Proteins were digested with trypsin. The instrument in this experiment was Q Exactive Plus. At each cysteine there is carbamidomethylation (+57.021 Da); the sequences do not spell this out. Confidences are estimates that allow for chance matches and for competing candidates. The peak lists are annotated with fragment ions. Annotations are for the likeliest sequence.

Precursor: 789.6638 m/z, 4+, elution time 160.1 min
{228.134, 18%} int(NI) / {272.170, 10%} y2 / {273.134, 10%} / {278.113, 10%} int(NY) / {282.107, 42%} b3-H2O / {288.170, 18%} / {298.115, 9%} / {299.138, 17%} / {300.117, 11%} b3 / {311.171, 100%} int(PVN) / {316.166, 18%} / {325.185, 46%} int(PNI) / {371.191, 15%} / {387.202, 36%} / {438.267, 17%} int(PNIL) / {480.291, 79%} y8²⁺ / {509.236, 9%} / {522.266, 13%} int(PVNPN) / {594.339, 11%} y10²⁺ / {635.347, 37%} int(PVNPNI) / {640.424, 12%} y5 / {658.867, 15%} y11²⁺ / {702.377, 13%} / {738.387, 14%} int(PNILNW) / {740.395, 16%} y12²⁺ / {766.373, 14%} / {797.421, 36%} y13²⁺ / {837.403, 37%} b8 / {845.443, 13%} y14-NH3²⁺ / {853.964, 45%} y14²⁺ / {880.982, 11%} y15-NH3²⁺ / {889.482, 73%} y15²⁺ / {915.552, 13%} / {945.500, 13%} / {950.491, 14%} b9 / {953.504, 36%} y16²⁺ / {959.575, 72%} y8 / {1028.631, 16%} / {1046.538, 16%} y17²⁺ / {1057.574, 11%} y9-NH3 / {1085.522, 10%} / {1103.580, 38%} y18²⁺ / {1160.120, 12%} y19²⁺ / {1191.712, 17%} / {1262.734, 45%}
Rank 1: DSPVNPNILNWQALNYEIN(+0.98)GYVVIRPR
Reliability: 0.99
Next best: none
Mods: deamidation on N19; Chemical formula: C143H219N39O42; Calculated mass: 3154.6200 Da; Precursor error: +1.9 ppm; Share of listed intensity explained: 76%; Bond coverage: 14 of 26; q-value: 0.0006; Observed mass: 3154.626 Da